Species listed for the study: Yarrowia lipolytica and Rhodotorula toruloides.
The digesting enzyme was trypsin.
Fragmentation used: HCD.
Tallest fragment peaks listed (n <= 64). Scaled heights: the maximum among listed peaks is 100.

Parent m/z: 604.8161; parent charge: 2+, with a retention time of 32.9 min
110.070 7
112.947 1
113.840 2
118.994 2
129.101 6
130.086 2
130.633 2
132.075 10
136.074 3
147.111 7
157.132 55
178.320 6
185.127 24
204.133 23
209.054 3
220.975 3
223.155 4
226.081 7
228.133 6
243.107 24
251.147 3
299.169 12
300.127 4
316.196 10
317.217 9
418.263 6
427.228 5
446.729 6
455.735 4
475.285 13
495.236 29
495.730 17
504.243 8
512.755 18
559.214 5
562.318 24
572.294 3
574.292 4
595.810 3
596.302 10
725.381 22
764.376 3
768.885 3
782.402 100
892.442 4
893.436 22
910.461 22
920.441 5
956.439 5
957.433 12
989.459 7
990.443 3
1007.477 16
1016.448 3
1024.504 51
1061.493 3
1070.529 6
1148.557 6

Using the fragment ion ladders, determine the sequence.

Precursor m/z = 604.8161, charge = 2+, neutral mass = 1207.618 Da.

y series (read from the C-terminus; start 19.018, water plus a proton):
y1 147.111: +128.093 = K
y2 204.133: +57.022 = G
y3 317.217: +113.084 = L/I
y4 418.263: +101.046 = T
y5 475.285: +57.022 = G
y6 562.318: +87.033 = S
y7 725.381: +163.063 = Y
y8 782.402: +57.021 = G
y9 910.461: +128.059 = Q
y10 1024.504: +114.043 = N
MH+ minus the last y ion: 184.12 = a gap that may be A + L/I (this step gives no order)

b series | from N-terminus | start H+ (1.007):
b2 185.127: +184.120 = a gap that may be A + L/I (this step gives no order)
b3 299.169: +114.042 = N
b4 427.228: +128.059 = Q

Putting the steps together: <184.120>NQGYSGTLGK. This is not a full sequence. Any L could be I.

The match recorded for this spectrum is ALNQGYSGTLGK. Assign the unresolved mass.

184.120 = AL (calculated 184.121)
Total: 1207.620 Da calculated, 1207.618 Da from the precursor.

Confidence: 99%
Fragment matches:
ion	m/z
y8	782.402
a2	157.132
y10	1024.504
y6	562.318
b2	185.127
int NQ	243.107
y2	204.133
y7	725.381
y9	910.461
y9-NH3	893.436
y10(2+)	512.755
y10-NH3	1007.477
y5	475.285
b3	299.169
prec-NH3(2+)	596.302
y3	317.217
y10-NH3(2+)	504.243
y1	147.111
y1-H2O	129.101
y4	418.263
y9-H2O(2+)	446.729
int LN	228.133
b4	427.228
y9-H2O	892.442
y9(2+)	455.735
int NQG	300.127
Y immonium	136.074
prec-H2O(2+)	595.810
y1-NH3	130.086